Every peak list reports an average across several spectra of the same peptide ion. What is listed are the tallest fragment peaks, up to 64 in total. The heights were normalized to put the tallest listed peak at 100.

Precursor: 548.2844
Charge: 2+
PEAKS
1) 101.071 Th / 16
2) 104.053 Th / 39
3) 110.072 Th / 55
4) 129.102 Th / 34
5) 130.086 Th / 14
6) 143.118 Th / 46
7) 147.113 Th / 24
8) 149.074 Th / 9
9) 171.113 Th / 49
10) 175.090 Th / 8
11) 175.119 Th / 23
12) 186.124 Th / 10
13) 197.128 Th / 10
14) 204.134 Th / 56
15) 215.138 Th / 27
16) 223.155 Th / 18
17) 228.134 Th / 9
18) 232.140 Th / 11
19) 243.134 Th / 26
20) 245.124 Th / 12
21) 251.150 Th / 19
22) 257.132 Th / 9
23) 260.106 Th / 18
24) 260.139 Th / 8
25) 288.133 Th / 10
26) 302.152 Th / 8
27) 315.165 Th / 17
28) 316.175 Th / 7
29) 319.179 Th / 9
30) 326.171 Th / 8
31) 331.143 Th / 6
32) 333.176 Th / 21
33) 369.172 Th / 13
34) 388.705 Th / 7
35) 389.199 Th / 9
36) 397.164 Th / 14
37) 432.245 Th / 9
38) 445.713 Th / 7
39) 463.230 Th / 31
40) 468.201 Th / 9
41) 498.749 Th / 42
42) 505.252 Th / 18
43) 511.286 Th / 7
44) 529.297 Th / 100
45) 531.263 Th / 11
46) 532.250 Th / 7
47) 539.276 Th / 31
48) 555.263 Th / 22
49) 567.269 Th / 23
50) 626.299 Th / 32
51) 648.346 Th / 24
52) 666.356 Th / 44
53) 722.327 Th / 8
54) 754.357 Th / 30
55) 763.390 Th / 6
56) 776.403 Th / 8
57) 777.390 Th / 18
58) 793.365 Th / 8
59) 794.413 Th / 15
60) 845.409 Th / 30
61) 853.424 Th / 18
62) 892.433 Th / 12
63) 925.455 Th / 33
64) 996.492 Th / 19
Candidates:
1. VAMQHPVEGK, confident
PTMs: none
Theoretical neutral mass: 1094.5543 Da
Matched intensity: 69%
Stretches of unproven order: none
Fragment assignments: y1 = 147.113, y2 = 204.134, y3 = 333.176, y4 = 432.245, y5 = 529.297, y6 = 666.356, y7 = 794.413, y8 = 925.455, y8++ = 463.230, y9 = 996.492, y9++ = 498.749, b2 = 171.113, b3 = 302.152, b5 = 567.269, b7 = 763.390, b8 = 892.433, y1-H2O = 129.102, y1-NH3 = 130.086, y2-H2O = 186.124, y3-H2O = 315.165, y5-H2O = 511.286, y6-H2O = 648.346, y7-H2O = 776.403, y7-NH3 = 777.390, y7-H2O++ = 388.705, y7-NH3++ = 389.199, a2 = 143.118, precursor-H2O++ = 539.276, internal-PV = 197.128, internal-MQ = 260.106, internal-PVE = 326.171, internal-AMQ = 331.143, internal-MQH = 397.164, internal-AMQH = 468.201, imm Q = 101.071, imm M = 104.053, imm H = 110.072

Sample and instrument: Source species: Escherichia coli. Fragmentation: HCD.